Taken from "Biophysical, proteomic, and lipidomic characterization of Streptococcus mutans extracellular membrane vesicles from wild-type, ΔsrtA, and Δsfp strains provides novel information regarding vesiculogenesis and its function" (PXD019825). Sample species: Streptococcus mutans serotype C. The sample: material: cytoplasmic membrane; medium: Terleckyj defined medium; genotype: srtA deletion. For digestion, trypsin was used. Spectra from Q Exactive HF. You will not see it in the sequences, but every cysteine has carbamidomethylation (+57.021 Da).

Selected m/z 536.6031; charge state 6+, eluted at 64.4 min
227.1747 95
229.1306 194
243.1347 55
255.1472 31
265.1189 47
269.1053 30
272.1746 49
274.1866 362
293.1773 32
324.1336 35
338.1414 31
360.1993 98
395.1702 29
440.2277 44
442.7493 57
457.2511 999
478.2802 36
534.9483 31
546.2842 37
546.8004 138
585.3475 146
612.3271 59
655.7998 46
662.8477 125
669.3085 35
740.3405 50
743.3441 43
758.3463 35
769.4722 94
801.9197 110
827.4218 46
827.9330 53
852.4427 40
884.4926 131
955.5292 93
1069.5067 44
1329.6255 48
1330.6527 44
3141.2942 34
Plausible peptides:
#1 EVIEAHYEKEYGIDTLTMHADAIKPGQR	90%
Modifications: none; Molecular formula: C141H220N38O46S; Error: -0.5 ppm; Bond coverage: 10 of 27; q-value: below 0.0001; Protein match: Adenine phosphoribosyltransferase (apt, Q8DT95); Protein positions: 86-113
Ions assigned: 360.1993 is y3+, 457.2511 is y4+, 229.1306 is y4++, 585.3475 is y5+, 293.1773 is y5++, 769.4722 is y7+, 884.4926 is y8+, 442.7493 is y8++, 955.5292 is y9+, 546.8004 is y10++, 612.3271 is y11++, 662.8477 is y12++, 827.4218 is y15++, 440.2277 is y4-NH3+, 243.1347 is IE internal, 269.1053 is MH internal, 395.1702 is HADA internal